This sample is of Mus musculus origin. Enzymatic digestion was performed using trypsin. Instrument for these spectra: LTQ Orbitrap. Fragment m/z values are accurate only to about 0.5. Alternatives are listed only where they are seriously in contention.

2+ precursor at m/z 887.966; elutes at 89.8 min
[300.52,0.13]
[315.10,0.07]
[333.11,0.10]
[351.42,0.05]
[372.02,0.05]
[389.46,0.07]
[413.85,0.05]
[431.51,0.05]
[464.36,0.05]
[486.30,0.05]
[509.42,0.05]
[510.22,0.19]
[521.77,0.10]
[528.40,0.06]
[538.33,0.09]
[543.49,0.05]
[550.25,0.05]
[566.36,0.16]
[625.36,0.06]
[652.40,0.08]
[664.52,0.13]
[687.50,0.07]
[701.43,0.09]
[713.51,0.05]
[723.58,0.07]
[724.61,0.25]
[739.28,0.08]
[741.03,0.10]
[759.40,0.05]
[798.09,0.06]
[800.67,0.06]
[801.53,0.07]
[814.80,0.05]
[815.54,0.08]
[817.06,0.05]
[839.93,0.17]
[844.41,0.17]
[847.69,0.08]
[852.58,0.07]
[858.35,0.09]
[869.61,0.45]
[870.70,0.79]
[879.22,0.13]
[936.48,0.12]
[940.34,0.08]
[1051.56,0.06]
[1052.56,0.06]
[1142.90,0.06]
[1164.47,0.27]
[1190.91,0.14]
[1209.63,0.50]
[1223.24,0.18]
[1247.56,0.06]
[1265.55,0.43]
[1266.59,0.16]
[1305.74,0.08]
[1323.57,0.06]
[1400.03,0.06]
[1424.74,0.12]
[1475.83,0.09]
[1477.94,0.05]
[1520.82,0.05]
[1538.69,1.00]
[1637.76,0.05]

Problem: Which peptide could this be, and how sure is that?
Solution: {"HVNTNPLC(cam)DLTPIFK(+6)": "confident"}

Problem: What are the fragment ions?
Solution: 333.11 b3-H2O, 510.22 y4, 538.33 a5, 566.36 b5, 724.61 y6, 759.40 b7-NH3, 879.22 p-H2O^2, 936.48 b8, 1051.56 b9, 1164.47 b10, 1209.63 y10, 1247.56 b11-H2O, 1265.55 b11, 1266.59 b11 M+1, 1305.74 y11-H2O, 1323.57 y11, 1424.74 y12, 1475.83 b13, 1520.82 y13-H2O, 1538.69 y13, 1637.76 y14

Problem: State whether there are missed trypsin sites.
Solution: No, none.

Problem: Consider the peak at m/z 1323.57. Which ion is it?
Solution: The signal at m/z 1323.57 is annotated y11: the last 11 residues (NPLCDLTPIFK), charge 1+.